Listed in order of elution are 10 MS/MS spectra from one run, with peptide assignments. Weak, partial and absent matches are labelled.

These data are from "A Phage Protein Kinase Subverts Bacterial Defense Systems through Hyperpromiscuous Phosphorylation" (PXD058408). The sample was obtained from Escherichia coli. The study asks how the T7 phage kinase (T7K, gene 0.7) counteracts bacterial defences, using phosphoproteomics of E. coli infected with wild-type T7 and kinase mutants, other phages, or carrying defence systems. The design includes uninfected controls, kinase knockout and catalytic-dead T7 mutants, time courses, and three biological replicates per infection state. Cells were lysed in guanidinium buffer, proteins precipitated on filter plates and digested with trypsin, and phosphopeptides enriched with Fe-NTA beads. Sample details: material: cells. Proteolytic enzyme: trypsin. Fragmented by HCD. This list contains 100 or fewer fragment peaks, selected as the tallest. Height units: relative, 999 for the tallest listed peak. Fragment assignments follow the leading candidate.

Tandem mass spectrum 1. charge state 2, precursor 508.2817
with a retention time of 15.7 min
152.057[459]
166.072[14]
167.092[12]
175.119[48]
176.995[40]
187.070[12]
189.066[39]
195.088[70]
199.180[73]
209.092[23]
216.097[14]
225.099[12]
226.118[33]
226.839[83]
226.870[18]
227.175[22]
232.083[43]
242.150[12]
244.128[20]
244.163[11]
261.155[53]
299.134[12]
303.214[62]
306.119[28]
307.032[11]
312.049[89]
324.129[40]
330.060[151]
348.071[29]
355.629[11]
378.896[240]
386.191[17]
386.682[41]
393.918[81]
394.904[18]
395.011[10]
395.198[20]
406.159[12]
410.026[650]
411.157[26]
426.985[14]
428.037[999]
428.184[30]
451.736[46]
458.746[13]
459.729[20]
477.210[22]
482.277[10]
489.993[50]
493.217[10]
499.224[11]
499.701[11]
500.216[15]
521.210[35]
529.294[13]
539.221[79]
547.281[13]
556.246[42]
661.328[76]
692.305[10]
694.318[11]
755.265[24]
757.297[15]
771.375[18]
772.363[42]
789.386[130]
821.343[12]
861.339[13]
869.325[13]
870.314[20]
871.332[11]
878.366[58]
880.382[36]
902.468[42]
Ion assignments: 175.12 y1 +R | 303.21 y2 +K | 547.28 y4 +ED | 661.33 y5 +N | 789.39 y6 +Q | 395.20 y6^2 | 902.47 y7 +L | 451.74 y7^2 | 227.18 b2 +IL | 771.38 y6-H2O | 772.36 y6-NH3 | 386.19 y6-H2O^2 | 386.68 y6-NH3^2 | 199.18 a2
Candidates:
#1 ILQNEDKR | 0.90
Calculated monoisotopic mass: 1014.5458 Da; Matched intensity: 14%; Cleavages seen: 6 of 7

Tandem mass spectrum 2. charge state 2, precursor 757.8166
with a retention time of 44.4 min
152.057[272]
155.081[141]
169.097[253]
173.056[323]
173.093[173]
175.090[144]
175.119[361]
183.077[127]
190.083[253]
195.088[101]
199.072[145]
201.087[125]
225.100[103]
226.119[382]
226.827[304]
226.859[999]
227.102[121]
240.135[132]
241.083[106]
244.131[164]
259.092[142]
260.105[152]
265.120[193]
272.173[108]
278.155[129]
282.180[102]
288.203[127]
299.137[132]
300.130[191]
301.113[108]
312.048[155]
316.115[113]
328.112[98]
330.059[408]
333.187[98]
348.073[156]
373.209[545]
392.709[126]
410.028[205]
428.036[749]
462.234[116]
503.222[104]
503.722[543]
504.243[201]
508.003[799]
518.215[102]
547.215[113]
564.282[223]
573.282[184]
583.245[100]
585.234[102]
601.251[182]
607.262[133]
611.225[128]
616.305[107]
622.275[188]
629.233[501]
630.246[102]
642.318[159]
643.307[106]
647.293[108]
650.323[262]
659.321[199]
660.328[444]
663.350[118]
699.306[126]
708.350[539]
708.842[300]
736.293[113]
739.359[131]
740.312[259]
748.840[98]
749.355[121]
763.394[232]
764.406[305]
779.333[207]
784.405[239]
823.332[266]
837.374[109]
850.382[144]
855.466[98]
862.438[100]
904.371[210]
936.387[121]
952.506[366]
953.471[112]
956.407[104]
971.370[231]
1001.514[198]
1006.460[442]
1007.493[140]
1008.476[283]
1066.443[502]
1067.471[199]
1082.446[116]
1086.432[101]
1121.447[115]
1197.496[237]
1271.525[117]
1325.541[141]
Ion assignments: 190.08 y2 +GN | 736.29 y7 | 1271.53 y12 | 244.13 b2 +DK | 779.33 b7 | 850.38 b8 +A | 1066.44 b10 +TD | 1197.50 b11 +M | 1325.54 b12 +Q | 173.06 y2-NH3 | 300.13 y3-H2O | 301.11 y3-NH3 | 226.12 b2-H2O | 227.10 b2-NH3
Candidates:
#1 DKPSYGMATDMQGN | 0.70

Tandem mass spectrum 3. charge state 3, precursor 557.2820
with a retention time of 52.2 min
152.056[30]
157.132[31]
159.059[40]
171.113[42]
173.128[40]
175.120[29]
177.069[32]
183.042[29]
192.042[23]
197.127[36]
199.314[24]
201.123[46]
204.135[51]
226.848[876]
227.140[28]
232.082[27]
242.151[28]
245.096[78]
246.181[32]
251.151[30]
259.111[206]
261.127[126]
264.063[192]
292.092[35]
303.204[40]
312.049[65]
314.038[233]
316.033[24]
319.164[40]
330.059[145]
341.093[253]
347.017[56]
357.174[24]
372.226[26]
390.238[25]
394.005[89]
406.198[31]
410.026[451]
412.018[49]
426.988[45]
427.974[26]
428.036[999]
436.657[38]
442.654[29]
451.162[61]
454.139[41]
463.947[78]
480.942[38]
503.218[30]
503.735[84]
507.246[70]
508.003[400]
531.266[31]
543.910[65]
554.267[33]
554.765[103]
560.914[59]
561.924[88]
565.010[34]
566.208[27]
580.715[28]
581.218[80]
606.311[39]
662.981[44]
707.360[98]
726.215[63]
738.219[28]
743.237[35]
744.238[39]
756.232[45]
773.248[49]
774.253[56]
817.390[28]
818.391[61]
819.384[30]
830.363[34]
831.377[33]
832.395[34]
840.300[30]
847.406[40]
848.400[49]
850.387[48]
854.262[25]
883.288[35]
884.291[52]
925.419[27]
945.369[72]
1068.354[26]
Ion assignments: 204.14 y2 +GK | 319.16 y3 +N[+0.9840] | 406.20 y4 +S | 507.25 y5 +T | 606.31 y6 +V | 707.36 y7 +T | 850.39 b8 | 832.40 b8-H2O
Candidates:
#1 EAKGFTSEITVTSN[+0.9840]GK | 0.70

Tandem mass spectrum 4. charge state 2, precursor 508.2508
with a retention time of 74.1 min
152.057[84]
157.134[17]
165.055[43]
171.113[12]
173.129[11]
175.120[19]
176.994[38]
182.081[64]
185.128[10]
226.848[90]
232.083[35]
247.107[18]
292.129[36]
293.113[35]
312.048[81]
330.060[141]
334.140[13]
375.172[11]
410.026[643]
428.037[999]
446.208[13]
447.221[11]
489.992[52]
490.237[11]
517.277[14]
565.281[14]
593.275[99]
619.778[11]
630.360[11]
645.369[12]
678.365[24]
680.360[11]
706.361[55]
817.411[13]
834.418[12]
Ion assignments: 182.08 y1 +Y | 375.17 b3 +KMD | 446.21 b4 +A | 593.28 b5 +F | 706.36 b6 +I | 834.42 b7 +Q | 292.13 y2-H2O | 293.11 y2-NH3 | 565.28 a5 | 678.37 a6
Candidates:
#1 KMDAFIQY | 0.85
Calculated monoisotopic mass: 1014.4845 Da; Matched intensity: 13%; Cleavages seen: 5 of 7

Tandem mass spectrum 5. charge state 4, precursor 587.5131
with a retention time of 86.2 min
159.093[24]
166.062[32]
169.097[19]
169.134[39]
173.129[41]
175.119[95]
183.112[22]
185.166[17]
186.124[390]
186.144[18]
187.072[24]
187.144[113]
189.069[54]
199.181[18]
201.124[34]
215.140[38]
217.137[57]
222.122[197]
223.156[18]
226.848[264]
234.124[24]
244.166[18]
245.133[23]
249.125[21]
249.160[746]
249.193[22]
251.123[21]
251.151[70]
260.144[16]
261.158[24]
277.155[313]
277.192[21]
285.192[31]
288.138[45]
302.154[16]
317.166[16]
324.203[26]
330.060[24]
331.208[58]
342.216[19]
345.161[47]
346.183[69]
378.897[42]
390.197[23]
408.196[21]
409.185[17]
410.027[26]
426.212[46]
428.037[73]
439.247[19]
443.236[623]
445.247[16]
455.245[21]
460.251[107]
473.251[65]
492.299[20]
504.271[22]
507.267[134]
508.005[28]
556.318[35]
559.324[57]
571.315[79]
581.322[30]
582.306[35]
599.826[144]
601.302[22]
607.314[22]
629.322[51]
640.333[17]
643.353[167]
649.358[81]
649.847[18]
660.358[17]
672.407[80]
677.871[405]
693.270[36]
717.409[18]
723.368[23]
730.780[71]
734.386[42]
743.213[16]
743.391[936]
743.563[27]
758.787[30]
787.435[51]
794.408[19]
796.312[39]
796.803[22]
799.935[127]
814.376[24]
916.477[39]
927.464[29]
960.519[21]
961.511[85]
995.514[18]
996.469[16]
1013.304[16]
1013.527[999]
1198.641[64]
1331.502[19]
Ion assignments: 175.12 y1 +R | 346.18 y3 +GN | 443.24 y4 +P | 222.12 y4^2 | 556.32 y5 +L | 643.35 y6 +S | 601.30 y11^2 | 251.15 b2 +IH | 492.30 b5 +GLA | 607.31 b6 +D | 1331.50 b10 | 730.78 b11^2 +E | 796.31 b12^2 +M | 426.21 y4-NH3 | 223.16 a2
Candidates:
#1 IHGLADC[+305.0682]MQGEMISLPGNR | 0.85
Calculated monoisotopic mass: 2346.0225 Da; Matched intensity: 18%; Cleavages seen: 12 of 18

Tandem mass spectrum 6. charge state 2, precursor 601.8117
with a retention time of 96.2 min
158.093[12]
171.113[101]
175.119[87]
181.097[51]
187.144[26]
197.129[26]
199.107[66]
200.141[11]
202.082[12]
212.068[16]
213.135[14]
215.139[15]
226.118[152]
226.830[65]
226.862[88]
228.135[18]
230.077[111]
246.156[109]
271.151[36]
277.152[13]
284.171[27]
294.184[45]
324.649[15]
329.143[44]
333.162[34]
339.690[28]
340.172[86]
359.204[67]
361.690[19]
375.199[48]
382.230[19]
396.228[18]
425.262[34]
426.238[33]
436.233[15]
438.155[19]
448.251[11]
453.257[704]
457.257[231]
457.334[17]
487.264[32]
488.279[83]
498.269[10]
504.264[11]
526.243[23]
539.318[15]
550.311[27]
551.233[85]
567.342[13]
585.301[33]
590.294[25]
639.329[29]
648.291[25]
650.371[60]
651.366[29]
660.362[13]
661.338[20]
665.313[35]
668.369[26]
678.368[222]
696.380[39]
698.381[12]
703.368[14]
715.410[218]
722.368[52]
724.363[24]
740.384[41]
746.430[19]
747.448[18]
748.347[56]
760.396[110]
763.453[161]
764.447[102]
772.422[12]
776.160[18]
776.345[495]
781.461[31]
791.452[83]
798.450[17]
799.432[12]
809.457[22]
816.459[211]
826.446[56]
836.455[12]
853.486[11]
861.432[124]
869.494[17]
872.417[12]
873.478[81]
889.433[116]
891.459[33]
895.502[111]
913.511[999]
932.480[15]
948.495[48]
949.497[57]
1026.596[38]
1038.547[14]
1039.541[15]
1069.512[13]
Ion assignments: 175.12 y1 +R | 590.29 y4 +FMH | 703.37 y5 +L | 760.40 y6 +G | 873.48 y7 +I | 230.08 b2 +DN | 329.14 b3 +V | 158.09 y1-NH3 | 212.07 b2-H2O | 202.08 a2
Candidates:
#1 DNVIGLFMHR selected as M+1 | 0.60

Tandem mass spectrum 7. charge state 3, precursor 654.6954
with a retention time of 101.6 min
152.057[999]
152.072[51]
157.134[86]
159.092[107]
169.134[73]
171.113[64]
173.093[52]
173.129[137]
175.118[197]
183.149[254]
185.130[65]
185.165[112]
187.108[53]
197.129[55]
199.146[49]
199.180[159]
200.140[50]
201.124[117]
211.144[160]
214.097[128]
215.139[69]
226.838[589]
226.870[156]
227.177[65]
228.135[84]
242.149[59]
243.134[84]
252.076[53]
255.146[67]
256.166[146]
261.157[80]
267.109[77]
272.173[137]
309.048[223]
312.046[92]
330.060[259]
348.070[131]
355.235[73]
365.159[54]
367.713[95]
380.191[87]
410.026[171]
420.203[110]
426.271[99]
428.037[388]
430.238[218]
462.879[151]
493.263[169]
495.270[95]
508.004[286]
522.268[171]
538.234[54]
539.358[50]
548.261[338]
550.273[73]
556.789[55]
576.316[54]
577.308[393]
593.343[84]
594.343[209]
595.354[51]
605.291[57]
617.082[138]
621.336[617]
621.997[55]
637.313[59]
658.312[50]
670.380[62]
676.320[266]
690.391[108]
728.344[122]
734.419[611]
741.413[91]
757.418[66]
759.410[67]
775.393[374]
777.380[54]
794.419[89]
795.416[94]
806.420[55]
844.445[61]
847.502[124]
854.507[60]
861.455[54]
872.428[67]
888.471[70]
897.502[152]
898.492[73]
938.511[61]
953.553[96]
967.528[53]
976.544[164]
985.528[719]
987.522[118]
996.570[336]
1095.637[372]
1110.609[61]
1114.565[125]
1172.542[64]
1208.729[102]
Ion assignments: 175.12 y1 +R | 420.20 y4 +GGM | 548.26 y6 +GA | 676.32 y7 +Q | 775.39 y8 +V | 888.47 y9 +I | 985.53 y10 +P | 493.26 y10^2 | 1114.57 y11 +E | 267.11 b2 +HE | 380.19 b3 +I | 522.27 b5 +AA | 621.34 b6 +V | 734.42 b7 +I | 367.71 b7^2 | 847.50 b8 +I | 976.54 b9 +E | 593.34 a6 | 242.15 int AAV | 256.17 int IAA | 355.24 int IAAV | 594.34 a6 iso1
Candidates:
#1 HEIAAVIIEPIVQGAGGMR selected as M+1 | 0.99
Calculated monoisotopic mass: 1960.0564 Da; Matched intensity: 33%; Cleavages seen: 13 of 18

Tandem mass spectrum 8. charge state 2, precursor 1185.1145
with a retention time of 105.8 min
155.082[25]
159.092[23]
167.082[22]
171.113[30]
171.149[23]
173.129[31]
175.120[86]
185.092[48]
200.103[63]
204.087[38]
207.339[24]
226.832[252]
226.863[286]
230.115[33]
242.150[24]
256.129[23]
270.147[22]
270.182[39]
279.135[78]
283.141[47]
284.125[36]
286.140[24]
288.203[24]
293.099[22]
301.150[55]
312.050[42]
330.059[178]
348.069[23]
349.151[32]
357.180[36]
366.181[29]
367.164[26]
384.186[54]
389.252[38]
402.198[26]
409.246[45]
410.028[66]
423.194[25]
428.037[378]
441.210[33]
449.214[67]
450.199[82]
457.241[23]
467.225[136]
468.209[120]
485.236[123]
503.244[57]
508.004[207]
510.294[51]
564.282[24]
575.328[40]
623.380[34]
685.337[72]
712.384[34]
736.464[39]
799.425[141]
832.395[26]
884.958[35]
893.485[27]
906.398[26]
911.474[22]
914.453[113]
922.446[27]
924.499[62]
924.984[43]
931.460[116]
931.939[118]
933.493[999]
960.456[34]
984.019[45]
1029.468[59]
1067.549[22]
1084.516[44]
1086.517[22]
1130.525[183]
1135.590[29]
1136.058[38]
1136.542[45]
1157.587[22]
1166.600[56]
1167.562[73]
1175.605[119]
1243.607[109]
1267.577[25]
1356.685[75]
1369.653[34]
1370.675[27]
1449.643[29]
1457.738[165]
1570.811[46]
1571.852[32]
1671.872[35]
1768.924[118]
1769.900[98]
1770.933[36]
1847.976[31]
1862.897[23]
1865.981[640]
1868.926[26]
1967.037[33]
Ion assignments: 175.12 y1 +R | 288.20 y2 +L | 389.25 y3 +T | 575.33 y4 +W | 712.38 y5 +H | 799.43 y6 +S | 914.45 y7 +D | 1029.47 y8 +D | 1130.53 y9 +T | 1243.61 y10 +I | 1356.69 y11 +L | 1457.74 y12 +T | 1570.81 y13 +L | 1671.87 y14 +T | 1768.92 y15 +P | 884.96 y15^2 | 1865.98 y16 +P | 933.49 y16^2 | 1967.04 y17 +T | 984.02 y17^2 | 200.10 b2 +QA | 301.15 b3 +T | 402.20 b4 +T | 503.24 b5 +T | 911.47 b9 | 1847.98 y16-H2O | 924.50 y16-H2O^2 | 924.98 y16-NH3^2 | 283.14 b3-H2O | 284.13 b3-NH3 | 384.19 b4-H2O | 485.24 b5-H2O | 893.49 b9-H2O | 1175.61 precursor-H2O^2 | 409.25 int PPTL | 510.29 int PPTLT | 623.38 int PPTLTL | 159.09 imm W
Candidates:
#1 QATTTPPTLTLITDDSHWTLR selected as M+1 | 0.99
Calculated monoisotopic mass: 2367.2070 Da; Matched intensity: 51%; Cleavages seen: 19 of 20

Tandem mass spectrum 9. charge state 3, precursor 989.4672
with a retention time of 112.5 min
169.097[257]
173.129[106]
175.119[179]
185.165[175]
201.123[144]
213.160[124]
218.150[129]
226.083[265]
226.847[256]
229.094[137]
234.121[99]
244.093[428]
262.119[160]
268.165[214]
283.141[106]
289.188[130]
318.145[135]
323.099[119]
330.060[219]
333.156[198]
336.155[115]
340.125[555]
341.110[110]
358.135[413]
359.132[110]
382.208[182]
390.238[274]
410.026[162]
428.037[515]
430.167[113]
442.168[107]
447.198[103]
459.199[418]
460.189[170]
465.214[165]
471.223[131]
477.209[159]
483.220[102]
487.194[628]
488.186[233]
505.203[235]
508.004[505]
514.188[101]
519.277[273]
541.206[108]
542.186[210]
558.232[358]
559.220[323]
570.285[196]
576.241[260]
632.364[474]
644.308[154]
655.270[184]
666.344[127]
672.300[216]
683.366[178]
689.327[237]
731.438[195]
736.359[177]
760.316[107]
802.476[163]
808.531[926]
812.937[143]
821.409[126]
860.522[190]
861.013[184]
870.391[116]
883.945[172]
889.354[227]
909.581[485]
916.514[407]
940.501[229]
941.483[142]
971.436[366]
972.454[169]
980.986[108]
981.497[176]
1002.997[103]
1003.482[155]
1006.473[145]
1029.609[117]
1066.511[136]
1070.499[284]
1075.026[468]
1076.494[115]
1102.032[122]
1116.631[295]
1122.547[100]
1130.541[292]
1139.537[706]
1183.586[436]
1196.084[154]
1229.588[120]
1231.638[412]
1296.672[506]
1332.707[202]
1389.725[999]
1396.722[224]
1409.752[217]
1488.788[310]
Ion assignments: 218.15 y2 +AK | 289.19 y3 +A | 390.24 y4 +T | 519.28 y5 +E | 632.36 y6 +L | 731.44 y7 +V | 802.48 y8 +A | 916.51 y9 +N | 1029.61 y10 +I | 1116.63 y11 +S | 1231.64 y12 +D | 1332.71 y13 +T | 1389.73 y14 +G | 1488.79 y15 +V | 1139.54 y20^2 | 1196.08 y21^2 +L | 244.09 b2 +EN | 358.14 b3 +N | 505.20 b4 +F | 576.24 b5 +A | 689.33 b6 +L | 201.12 y2-NH3 | 1130.54 y20-H2O^2 | 226.08 b2-H2O | 340.13 b3-H2O | 341.11 b3-NH3 | 487.19 b4-H2O | 488.19 b4-NH3 | 558.23 b5-H2O | 559.22 b5-NH3 | 672.30 b6-NH3 | 477.21 a4 | 169.10 int PA | 185.17 int VL-CO | 213.16 int VL | 229.09 int NN | 262.12 int NF | 268.17 int PAV | 333.16 int NFA | 382.21 int PAVN | 447.20 int NNFA | 889.35 int PAVNC[+305.0682]V
Candidates:
#1 ENNFALPAVNC[+305.0682]VGTDSINAVLETAAK | 0.80

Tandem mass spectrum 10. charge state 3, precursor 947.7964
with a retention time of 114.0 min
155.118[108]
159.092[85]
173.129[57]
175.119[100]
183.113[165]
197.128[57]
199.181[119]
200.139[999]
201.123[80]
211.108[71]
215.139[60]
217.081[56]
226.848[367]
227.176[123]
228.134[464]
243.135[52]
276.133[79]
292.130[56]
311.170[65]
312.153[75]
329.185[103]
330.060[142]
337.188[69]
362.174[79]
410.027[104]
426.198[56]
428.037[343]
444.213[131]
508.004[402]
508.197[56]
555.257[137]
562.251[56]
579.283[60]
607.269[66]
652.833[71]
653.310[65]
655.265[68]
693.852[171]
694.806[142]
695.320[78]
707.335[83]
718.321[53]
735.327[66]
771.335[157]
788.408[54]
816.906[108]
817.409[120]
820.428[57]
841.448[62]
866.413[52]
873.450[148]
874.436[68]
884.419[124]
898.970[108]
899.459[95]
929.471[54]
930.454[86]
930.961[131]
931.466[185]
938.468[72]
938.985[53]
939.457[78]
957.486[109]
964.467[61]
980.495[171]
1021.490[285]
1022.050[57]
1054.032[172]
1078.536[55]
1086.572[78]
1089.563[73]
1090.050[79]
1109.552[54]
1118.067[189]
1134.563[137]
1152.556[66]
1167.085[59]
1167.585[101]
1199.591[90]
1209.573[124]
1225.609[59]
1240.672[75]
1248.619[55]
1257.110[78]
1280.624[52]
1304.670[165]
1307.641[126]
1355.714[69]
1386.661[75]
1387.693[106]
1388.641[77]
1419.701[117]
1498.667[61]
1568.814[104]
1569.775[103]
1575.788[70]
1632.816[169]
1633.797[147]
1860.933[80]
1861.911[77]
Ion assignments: 337.19 y2 +W[+3.9949]K | 555.26 y4 +M[+15.9949]A | 771.34 y6 +TD | 884.42 y7 +I | 1021.49 y8 +H | 1134.56 y9 +L | 1304.67 y11 +GL | 652.83 y11^2 | 1419.70 y12 +D | 1575.79 y14 +GV | 788.41 y14^2 | 1632.82 y15 +G | 816.91 y15^2 | 873.45 y16^2 +L | 1860.93 y17 +D | 930.96 y17^2 | 980.50 y18^2 +V | 1054.03 y19^2 +F | 1089.56 y20^2 +A | 1118.07 y21^2 +G | 1199.59 y22^2 +Y | 1257.11 y23^2 +D | 1307.64 y24^2 +T | 228.13 b2 +NL | 329.19 b3 +T | 444.21 b4 +D | 607.27 b5 +Y | 735.33 b7 +GA | 1209.57 b11 | 1086.57 b21^2 | 866.41 y7-H2O | 957.49 y8-CH4SO | 1240.67 y11-CH4SO | 1568.81 y15-CH4SO | 841.45 y16-CH4SO^2 | 898.97 y17-CH4SO^2 | 1109.55 y21-NH3^2 | 211.11 b2-NH3 | 311.17 b3-H2O | 312.15 b3-NH3 | 426.20 b4-H2O | 200.14 a2 | 579.28 a5 | 707.34 a7 | 197.13 int LT-H2O | 199.18 int LL-CO | 215.14 int LT | 217.08 int TD | 227.18 int LL | 276.13 int GAF | 292.13 int YGA | 362.17 int FVD | 159.09 imm W | 817.41 y15^2 iso1 | 931.47 y17^2 iso1
Candidates:
#1 NLTDYGAFVDLGGVDGLLHITDM[+15.9949]AW[+3.9949]K | 0.90
Calculated monoisotopic mass: 2840.3691 Da; Matched intensity: 61%; Cleavages seen: 20 of 25